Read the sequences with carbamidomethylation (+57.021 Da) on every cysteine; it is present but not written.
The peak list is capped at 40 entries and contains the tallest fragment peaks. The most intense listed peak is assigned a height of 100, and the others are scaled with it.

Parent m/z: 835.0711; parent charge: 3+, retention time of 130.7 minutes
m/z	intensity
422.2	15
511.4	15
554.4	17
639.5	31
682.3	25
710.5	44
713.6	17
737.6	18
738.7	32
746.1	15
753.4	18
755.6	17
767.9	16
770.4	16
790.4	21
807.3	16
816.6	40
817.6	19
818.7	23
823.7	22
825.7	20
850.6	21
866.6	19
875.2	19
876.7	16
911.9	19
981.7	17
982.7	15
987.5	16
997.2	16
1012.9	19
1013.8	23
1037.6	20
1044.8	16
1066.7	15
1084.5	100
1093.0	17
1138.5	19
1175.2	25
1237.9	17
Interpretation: YVDTFEEEAPIDLDQVQQDLK[+8.0142]
Assignment confidence: 90%
Could also be: -
Molecular formula: C104[13C]6H167N23[15N]2O41
Theoretical neutral mass: 2502.1893 Da
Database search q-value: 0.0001
Organism: Staphylococcus aureus
Precursor neutral mass: 2502.191 Da
Order not fixed by the main ion series: Y1-E6, P10-L13, Q18-L20
Fragment ions:
422.2	15	none
511.4	15	y4
554.4	17	none
639.5	31	y5
682.3	25	none
710.5	44	y12++
713.6	17	none
737.6	18	none
738.7	32	y6
746.1	15	y13++
753.4	18	none
755.6	17	b6
767.9	16	none
770.4	16	none
790.4	21	none
807.3	16	none
816.6	40	none
817.6	19	none
818.7	23	none
823.7	22	none
825.7	20	none
850.6	21	none
866.6	19	y7
875.2	19	y15++
876.7	16	none
911.9	19	none
981.7	17	y8
982.7	15	none
987.5	16	none
997.2	16	b17++
1012.9	19	none
1013.8	23	none
1037.6	20	none
1044.8	16	none
1066.7	15	none
1084.5	100	b9
1093.0	17	none
1138.5	19	none
1175.2	25	b20++
1237.9	17	none

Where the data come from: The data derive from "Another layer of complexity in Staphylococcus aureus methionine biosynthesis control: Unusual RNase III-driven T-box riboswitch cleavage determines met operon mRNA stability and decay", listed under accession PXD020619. This sample is of Staphylococcus aureus subsp. aureus str. Newman origin. Protein digestion was performed with trypsin. MS2 fragmentation method: CID. Fragment tolerance: 0.5 m/z.